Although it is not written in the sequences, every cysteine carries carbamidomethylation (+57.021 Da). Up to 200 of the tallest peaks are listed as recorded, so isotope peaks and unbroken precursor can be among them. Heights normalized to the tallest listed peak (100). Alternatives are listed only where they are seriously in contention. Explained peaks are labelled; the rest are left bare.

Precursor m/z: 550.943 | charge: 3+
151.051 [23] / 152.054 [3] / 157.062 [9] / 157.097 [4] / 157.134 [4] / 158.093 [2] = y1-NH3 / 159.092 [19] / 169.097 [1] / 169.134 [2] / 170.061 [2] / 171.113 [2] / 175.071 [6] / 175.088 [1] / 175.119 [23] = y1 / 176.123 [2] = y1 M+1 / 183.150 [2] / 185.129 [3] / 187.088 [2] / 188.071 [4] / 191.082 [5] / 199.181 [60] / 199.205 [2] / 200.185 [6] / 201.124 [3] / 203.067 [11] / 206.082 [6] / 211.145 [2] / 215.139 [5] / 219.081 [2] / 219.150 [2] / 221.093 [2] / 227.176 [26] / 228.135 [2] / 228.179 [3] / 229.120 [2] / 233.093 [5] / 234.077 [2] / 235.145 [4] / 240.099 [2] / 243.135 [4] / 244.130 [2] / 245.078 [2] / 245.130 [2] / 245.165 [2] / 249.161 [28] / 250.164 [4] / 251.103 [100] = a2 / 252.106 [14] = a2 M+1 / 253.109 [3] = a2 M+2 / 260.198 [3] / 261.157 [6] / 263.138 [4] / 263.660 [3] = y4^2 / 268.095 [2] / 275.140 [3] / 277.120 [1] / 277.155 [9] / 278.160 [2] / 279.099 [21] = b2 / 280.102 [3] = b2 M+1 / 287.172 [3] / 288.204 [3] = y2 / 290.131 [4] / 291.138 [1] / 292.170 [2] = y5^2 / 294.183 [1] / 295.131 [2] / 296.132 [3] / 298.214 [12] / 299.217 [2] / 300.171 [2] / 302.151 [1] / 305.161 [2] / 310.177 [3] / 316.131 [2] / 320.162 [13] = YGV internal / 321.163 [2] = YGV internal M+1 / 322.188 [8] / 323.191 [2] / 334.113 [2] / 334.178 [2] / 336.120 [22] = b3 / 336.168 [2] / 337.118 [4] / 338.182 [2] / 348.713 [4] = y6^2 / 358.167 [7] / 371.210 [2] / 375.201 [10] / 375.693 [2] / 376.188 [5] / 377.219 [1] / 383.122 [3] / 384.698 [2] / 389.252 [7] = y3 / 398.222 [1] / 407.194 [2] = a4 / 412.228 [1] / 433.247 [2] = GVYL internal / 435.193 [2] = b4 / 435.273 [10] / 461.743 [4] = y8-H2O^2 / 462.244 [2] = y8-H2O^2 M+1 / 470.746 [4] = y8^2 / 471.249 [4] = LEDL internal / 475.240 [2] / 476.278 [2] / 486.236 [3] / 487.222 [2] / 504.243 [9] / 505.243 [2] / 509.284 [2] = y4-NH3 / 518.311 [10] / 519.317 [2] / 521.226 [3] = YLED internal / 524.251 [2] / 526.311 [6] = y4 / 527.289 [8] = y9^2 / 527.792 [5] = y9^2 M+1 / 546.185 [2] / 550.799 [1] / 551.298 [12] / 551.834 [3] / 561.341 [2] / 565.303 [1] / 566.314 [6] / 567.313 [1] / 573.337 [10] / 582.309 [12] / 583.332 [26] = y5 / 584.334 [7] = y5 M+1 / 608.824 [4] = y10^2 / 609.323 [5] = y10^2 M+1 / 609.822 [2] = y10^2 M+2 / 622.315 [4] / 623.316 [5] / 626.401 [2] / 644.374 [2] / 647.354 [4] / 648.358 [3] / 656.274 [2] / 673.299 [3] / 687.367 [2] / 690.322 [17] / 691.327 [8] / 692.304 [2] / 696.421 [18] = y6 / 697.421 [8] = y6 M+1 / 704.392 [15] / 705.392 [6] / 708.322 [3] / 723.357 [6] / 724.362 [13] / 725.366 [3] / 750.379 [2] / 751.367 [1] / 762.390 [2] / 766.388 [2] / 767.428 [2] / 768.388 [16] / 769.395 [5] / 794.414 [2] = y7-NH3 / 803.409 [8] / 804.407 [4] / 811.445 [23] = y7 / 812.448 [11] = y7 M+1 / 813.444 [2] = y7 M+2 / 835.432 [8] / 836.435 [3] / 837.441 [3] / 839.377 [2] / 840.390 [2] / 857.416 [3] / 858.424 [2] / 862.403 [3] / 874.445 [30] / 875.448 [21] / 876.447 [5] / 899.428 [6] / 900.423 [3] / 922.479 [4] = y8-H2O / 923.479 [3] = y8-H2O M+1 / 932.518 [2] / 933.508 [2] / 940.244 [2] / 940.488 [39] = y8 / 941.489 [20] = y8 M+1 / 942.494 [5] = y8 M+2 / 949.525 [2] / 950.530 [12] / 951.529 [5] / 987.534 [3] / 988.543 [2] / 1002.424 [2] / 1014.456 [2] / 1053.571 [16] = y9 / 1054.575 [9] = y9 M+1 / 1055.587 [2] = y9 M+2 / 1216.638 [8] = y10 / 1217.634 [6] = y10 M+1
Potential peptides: {"DYGVYLEDLGHTLR": "99%"}
PTMs: none; Formula: C74H111N19O24; Theoretical neutral mass: 1649.8049 Da; Explained intensity: 39%; Measured neutral mass: 1649.807 Da; Residues the ladder does not order: D1-Y2
Probably co-isolated: SDMWM[+15.9949]IFR (2+), giving b2 203.07, y2 322.19, y3 435.27, y4 582.31, y5 768.39, y6 899.43, y7 1014.46

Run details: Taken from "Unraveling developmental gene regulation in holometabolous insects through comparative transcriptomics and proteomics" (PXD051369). organism=Bombyx mori. Experimental condition: material: whole animal; time: pupa, day 3 post-pupation; stage: pupa. Digest: trypsin. Mass spectrometer: Orbitrap Exploris 480. Fragmentation method: HCD.